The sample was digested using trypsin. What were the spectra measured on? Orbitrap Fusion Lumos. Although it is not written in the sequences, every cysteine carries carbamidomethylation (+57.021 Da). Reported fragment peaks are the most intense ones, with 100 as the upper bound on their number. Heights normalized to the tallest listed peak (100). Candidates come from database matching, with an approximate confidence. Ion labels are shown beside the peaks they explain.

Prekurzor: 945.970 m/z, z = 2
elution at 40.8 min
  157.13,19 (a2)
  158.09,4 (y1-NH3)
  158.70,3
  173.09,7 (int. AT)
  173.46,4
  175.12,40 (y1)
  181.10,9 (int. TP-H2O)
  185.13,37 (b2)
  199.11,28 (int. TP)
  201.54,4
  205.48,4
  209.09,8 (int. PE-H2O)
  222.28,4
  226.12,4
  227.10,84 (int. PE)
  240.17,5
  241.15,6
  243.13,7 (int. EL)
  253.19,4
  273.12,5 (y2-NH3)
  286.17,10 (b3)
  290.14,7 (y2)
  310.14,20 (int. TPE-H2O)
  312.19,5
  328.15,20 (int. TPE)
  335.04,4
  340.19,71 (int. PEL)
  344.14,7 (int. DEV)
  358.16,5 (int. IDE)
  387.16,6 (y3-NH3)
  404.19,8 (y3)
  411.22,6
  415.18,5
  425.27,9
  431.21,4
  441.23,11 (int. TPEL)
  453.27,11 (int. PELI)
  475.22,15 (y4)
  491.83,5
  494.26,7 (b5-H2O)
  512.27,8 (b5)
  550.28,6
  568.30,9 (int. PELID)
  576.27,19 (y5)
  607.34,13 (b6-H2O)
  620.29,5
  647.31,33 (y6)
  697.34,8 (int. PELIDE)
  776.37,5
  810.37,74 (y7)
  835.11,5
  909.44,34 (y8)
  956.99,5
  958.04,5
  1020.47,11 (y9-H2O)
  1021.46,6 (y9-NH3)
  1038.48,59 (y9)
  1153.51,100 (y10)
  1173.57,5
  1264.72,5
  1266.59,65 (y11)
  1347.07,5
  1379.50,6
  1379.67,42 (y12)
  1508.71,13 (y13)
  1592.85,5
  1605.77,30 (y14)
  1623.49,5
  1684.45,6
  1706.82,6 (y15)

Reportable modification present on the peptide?
Nope.

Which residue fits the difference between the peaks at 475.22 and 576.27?
The difference is 101.05, which corresponds to threonine (T), residue mass 101.05.

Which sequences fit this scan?
IATPELIDEVYATANDR
Assignment confidence: very strong

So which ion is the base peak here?
The ion observed at m/z 1153.51 is y10. It represents the last 10 residues (DEVYATANDR), charge 1+.

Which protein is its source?
Peptidase family S33 (Fjoh_1801, A5FIZ2), residues 150 to 166.